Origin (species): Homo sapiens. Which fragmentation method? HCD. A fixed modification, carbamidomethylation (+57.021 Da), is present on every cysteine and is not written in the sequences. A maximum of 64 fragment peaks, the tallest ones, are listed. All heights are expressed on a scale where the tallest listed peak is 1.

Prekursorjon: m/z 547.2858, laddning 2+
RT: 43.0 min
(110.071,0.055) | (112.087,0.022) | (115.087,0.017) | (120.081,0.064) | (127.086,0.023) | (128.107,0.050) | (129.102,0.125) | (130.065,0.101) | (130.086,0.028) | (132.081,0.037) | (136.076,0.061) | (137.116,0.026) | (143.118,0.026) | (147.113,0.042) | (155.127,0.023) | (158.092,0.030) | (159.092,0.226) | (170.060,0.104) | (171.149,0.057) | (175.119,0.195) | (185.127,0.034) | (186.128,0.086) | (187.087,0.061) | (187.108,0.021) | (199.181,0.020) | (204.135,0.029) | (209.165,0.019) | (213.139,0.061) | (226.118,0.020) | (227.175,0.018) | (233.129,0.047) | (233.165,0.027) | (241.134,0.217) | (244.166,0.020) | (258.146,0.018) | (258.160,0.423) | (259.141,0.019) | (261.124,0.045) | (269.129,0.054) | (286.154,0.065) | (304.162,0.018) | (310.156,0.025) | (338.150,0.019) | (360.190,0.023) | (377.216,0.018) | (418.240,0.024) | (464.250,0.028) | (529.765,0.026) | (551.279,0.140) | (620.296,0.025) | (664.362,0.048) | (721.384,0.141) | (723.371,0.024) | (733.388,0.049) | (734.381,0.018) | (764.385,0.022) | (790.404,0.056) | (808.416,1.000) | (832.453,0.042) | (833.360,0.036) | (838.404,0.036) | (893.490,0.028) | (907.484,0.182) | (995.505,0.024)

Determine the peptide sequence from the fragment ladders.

Precursor m/z 547.2858, charge 2+, neutral mass 1092.557 Da.

In the y series, reading runs from the C-terminus and begins at water plus a proton (19.018):
y1 175.119: +156.101 = R
y3 377.216: +202.097 = a gap consistent with A + M, or T + T
y4 464.250: +87.034 = S
y5 551.279: +87.029 = S
y6 664.362: +113.083 = L/I
y7 721.384: +57.022 = G
y8 808.416: +87.032 = S
y9 907.484: +99.068 = V
Remainder from the last y ion to MH+: 186.08 = W

Partial sequence: WVSGLSS(202.097 Da)R. Read L as L or I.

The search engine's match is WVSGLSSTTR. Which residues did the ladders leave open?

Gap 202.097 -> TT (202.095)
Total: 1092.556 Da calculated, 1092.557 Da from the precursor.

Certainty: near certain, 99%
Interpreted peaks:
  112.087 immonium R-NH3
  158.092 y1-NH3
  159.092 immonium W
  175.119 y1
  187.108 int(VS)
  258.146 int(SGL)
  258.160 a2
  259.141 y2-NH3
  286.154 b2
  360.190 y3-NH3
  377.216 y3
  464.250 y4
  551.279 y5
  664.362 y6
  721.384 y7
  790.404 y8-H2O
  808.416 y8
  907.484 y9